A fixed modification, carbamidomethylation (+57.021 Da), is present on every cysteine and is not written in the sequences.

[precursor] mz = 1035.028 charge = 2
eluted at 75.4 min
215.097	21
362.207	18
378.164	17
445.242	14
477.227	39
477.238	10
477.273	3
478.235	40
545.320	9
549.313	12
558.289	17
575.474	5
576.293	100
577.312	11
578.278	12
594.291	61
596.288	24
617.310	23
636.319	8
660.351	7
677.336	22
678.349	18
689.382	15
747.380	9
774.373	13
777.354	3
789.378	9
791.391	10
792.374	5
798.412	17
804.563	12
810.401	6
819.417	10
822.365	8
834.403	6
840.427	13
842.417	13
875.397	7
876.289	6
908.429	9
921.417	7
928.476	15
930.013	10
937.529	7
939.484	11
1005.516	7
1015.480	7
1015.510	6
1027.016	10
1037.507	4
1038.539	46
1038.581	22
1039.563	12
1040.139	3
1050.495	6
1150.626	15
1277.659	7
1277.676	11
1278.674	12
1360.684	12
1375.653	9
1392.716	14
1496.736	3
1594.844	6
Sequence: DVYVVTDQIPVFVTMSQK
Confidence in the match: 0.99
Modifications: none
Molecular formula: C94H149N21O29S
Calculated monoisotopic mass: 2068.0551 Da
Precursor neutral mass: 2068.041 Da
Fragment ions: 362.21 (y3+), 378.16 (b3+), 477.24 (b4+), 558.29 (b5-H2O+), 576.29 (b5+), 594.29 (y5+), 747.38 (y13++), 774.37 (b7-H2O+), 792.37 (b7+), 840.43 (y7+), 939.48 (y8+), 1015.51 (b9-H2O+), 1277.68 (y11+), 1278.67 (y11+ M+1), 1392.72 (y12+)

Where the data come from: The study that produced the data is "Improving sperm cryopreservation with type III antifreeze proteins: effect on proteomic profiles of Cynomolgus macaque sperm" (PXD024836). Experimental condition: organism: Macaca fascicularis; material: sperm. Digestion of the proteins employed trypsin. MS/MS acquired on timsTOF Pro.